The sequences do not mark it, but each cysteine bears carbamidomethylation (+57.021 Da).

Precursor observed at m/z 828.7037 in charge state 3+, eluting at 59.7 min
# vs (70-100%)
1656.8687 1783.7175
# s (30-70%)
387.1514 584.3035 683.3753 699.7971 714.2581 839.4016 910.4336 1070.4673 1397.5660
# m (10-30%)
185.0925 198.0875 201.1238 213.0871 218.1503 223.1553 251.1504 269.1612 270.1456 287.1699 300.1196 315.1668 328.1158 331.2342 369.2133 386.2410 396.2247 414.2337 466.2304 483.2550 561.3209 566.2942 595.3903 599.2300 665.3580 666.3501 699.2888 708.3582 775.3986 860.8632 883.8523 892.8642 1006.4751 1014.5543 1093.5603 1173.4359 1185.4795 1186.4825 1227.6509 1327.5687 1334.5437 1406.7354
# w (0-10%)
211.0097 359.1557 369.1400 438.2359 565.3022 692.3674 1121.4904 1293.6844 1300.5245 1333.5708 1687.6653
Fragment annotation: [(185.09, "internal PS"), (198.09, "b3-H2O"), (201.12, "y2-NH3"), (213.09, "internal PD"), (218.15, "y2"), (287.17, "a4"), (300.12, "internal PSD"), (315.17, "b4"), (328.12, "internal PDD"), (331.23, "y3"), (386.24, "a5"), (387.15, "internal PSDS"), (396.22, "b5-H2O"), (414.23, "b5"), (561.32, "y5"), (584.30, "b7-H2O"), (599.23, "internal PSDSPD"), (683.38, "b8-H2O"), (699.29, "y12++"), (708.36, "y6"), (775.40, "y7-CH4SO"), (839.40, "y7"), (883.85, "y16-NH3++"), (910.43, "y8"), (1006.48, "y9-CH4SO"), (1070.47, "y9"), (1121.49, "y10-CH4SO"), (1185.48, "y10"), (1186.48, "y10 isotope"), (1300.52, "y11"), (1333.57, "y12-CH4SO"), (1397.57, "y12"), (1783.72, "y16")]
Proposed sequence: GTGVVTSVPSDSPDDCAMM[+15.9949]TELAK - 0.80 / GTGVVTSVPSDSPDDCAM[+15.9949]MTELAK - 0.20
Too few site-determining ions to place the modification firmly.
Protein: leucine--tRNA ligase (SMACR_08166, A0A8S8ZKG9); Residues: 427-450

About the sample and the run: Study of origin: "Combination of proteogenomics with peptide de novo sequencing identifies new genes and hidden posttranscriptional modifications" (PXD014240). The sample material stems from Sordaria macrospora. Conditions of this sample: strain: R19027 (wild type); genotype: wild type; genome: PRJNA391581; material: mycelium; time: 7 days; medium: BMM liquid medium; method: trypsin digestion, pH 8. Protease: trypsin.